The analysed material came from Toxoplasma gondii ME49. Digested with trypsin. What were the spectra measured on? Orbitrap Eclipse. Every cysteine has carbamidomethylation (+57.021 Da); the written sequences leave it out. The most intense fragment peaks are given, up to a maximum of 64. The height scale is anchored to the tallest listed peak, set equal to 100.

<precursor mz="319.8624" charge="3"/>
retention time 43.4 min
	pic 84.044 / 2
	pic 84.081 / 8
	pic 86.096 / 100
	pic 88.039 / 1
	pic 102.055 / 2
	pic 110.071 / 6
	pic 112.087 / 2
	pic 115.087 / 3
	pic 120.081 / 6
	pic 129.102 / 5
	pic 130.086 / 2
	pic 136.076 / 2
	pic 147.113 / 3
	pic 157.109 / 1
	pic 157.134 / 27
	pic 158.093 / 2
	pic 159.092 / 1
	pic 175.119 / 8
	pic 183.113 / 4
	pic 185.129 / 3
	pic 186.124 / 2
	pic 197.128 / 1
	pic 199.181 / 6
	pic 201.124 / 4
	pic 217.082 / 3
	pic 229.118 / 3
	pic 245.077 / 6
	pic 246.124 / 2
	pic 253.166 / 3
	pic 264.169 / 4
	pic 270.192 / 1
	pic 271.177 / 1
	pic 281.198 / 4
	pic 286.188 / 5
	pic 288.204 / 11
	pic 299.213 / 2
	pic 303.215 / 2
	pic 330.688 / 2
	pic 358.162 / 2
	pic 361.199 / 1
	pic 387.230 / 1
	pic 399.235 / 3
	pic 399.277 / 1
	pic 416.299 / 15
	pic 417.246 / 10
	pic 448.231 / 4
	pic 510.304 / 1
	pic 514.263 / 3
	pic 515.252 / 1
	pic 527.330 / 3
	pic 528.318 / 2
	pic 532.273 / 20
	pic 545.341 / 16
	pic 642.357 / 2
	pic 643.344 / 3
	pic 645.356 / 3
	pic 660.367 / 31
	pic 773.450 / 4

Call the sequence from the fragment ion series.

Precursor neutral mass is 956.565 Da (m/z 319.8624, charge state 3+).

In the y series, reading runs from the C-terminus and begins at water plus a proton (19.018):
y1 147.113: +128.095 = K
y2 303.215: +156.102 = R
y3 416.299: +113.084 = L/I
y4 545.341: +129.042 = E
y5 660.367: +115.026 = D
y6 773.450: +113.083 = L/I
Step from the last y ion to MH+: 184.12 = a gap that may be A + L/I (this step gives no order)

Sequence with mass gaps: <184.12>LDELRK. Read L as L or I.

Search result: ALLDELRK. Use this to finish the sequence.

AL accounts for the 184.12 gap (calc. 184.121).
Peptide mass: 956.565 Da (calculated).

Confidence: 0.99
What each peak is: 86.096: imm(L/I), 660.367: y5, 157.134: a2, 545.341: y4, 416.299: y3, 84.081: imm(K-NH3), 245.077: DE internal, 129.102: y1-H2O, 286.188: y2-NH3, 773.450: y6, 264.169: y4-H2O 2+, 201.124: LD-CO internal, 643.344: y5-NH3, 229.118: LD internal, 514.263: DELR internal, 147.113: y1, 527.330: y4-H2O, 217.082: DE-CO internal, 185.129: b2, 399.235: ELR internal, 130.086: y1-NH3, 112.087: imm(R-NH3), 84.044: imm(E-H2O), 303.215: y2, 642.357: y5-H2O, 330.688: y5 2+, 358.162: LDE internal, 528.318: y4-NH3, 102.055: imm(E), 387.230: y6 2+, 270.192: LR internal, 88.039: imm(D)